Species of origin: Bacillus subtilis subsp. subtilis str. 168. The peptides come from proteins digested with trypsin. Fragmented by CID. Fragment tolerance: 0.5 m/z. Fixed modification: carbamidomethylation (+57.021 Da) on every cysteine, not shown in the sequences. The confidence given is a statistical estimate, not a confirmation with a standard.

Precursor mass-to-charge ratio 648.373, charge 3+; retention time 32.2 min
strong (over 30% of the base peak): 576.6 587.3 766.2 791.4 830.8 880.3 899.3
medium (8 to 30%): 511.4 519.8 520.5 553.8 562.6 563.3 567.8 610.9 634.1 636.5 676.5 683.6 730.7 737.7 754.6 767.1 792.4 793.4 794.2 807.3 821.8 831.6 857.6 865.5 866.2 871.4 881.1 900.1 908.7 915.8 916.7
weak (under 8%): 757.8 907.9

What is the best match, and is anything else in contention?
LAVEAGRLSYEAGRIPLK
Estimated confidence: secure
Lower-ranked matches: none close

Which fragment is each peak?
| m/z | ion |
|---|---|
| 587.3 | y16^3 |
| 683.6 | y6 |
| 730.7 | y13^2 |
| 737.7 | b14^2 |
| 754.6 | y7 |
| 757.8 | y14-NH3^2 |
| 766.2 | y14^2 |
| 794.2 | b15^2 |
| 830.8 | y15^2 |
| 880.3 | y16^2 |
| 899.3 | b17^2 |
| 915.8 | y17^2 |

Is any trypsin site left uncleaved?
Yes, 2; the enzyme did not cut after R7 and R14.

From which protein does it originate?
Thiazole synthase (thiG, O31618), residues 225 to 242.

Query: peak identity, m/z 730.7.
The peak at m/z 730.7 comes from y13^2, that is, the last 13 residues (GRLSYEAGRIPLK), charge 2+.

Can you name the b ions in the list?
b14, b15 and b17.